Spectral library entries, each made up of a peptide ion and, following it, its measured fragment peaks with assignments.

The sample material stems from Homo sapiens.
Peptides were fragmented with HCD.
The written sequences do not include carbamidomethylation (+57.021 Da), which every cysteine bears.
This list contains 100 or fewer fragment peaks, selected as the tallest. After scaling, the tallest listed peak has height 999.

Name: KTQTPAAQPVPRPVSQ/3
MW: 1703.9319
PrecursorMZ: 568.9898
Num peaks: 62
129.067 22 y1-H2O
129.103 40
130.051 12 y1-NH3
147.077 28 y1
155.083 10
169.098 25 internal PA
169.134 194 internal PV-CO
197.130 60 internal PV
200.104 52 internal AQ
216.099 31 y2-H2O
234.109 32 y2
240.136 34 internal PAA
254.162 36 internal PR
264.662 13
272.173 21
278.660 33 b5++
314.179 39 b6++
340.691 11 b7-H2O++
341.186 25 b3-NH3
342.197 33 y6++
349.698 74 b7++
358.210 84 b3
368.194 72 internal PAAQ
404.722 21 b8-H2O++
413.727 55 b8++
418.245 148
440.258 46 y8++
441.251 43 b4-H2O
450.285 22 internal PVPR
451.699 84
454.977 27
459.259 74 b4
462.253 46 b9++
468.298 53
469.243 28
495.281 23 y9-H2O++
524.962 66
571.326 43
609.335 26 b6-H2O
627.349 261 b6
665.370 10 y6-H2O
666.365 31 y6-NH3
667.372 43
667.689 26
670.395 13 a7
680.371 39 b7-H2O
683.387 999 y6
698.386 231 b7
700.711 23
715.413 31
736.425 11 b14++
749.916 12
759.862 24
782.455 39 y7
791.409 21
805.333 25
808.435 49 b8-H2O
809.422 48 b8-NH3
826.445 297 b8
835.483 86
879.509 693 y8
902.383 54
Posterior probability: 99%

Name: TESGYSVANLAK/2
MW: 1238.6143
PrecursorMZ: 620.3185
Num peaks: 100
110.072 16
120.082 52
129.103 114 y1-H2O
130.087 50 y1-NH3
131.119 55
136.077 385 imm. Y
140.072 183
147.114 98 y1
159.078 25
168.067 156
169.098 16
170.046 49
171.114 17 internal VA
175.120 98
185.093 108
187.072 26
199.182 43
201.125 284 y2-NH3
203.104 945 a2
213.089 45 b2-H2O
218.151 96 y2
225.125 62
228.137 19 internal NL
229.120 54
231.099 797 b2
242.151 259
244.095 19
247.110 22
258.147 23 internal SVA
262.121 24
265.120 196
273.031 18
276.158 16
284.010 91
293.115 164
297.033 18
299.175 45 internal ANL
300.120 26 b3-H2O
308.127 46 internal SGY
318.132 74 b3
331.237 52 y3
341.221 71
349.142 25
357.143 58 b4-H2O
372.191 20 internal SVAN
375.154 45 b4
375.203 41
377.152 18
388.190 64
389.188 17
395.161 22 internal SGYS
398.243 22 internal VANL
406.201 16
428.254 16 y4-NH3
445.278 110 y4
476.225 23
485.273 21
499.289 16 y5-NH3
501.251 95
507.979 21
509.994 76
510.216 74
516.318 290 y5
520.204 21 b5-H2O
538.222 21 b5
539.293 18
555.803 42
602.336 23
611.315 67 prec-H2O++
615.386 169 y6
616.288 19
644.374 57
661.301 22
664.320 50
672.359 42
679.307 16
684.410 16 y7-H2O
702.419 532 y7
717.323 140
721.340 280
757.357 16
781.417 17
792.397 58
830.443 196
834.426 131
845.427 21
846.372 66
865.481 151 y8
868.504 55
896.440 27
901.481 311
922.505 240 y9
947.507 70
991.549 20
992.516 48 y10-NH3
1000.548 406
1009.546 999 y10
1010.563 449
1011.546 58
1111.584 25
Posterior probability: 99%